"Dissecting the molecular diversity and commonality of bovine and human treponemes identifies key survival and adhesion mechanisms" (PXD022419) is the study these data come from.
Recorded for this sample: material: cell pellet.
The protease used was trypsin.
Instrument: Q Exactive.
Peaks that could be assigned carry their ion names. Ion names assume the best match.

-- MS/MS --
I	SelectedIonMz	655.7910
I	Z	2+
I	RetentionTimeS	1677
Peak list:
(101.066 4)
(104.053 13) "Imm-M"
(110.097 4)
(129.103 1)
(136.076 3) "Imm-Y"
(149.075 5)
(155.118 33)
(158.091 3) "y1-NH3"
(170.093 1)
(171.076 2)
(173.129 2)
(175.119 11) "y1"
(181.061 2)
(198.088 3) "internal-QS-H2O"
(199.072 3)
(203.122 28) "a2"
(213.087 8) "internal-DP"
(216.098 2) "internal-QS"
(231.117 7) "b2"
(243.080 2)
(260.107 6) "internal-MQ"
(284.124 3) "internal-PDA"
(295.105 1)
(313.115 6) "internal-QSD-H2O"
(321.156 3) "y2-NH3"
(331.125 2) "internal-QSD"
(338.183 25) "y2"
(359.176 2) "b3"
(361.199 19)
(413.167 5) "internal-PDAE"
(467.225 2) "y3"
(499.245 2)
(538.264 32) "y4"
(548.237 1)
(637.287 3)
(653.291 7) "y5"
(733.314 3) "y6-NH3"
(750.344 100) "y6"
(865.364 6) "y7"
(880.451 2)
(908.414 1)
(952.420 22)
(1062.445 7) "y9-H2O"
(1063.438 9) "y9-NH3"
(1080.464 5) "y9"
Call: VMQSDPDAEYR [0.99]
Mods: none; Precursor error: +5.0 ppm; Explained intensity: 73%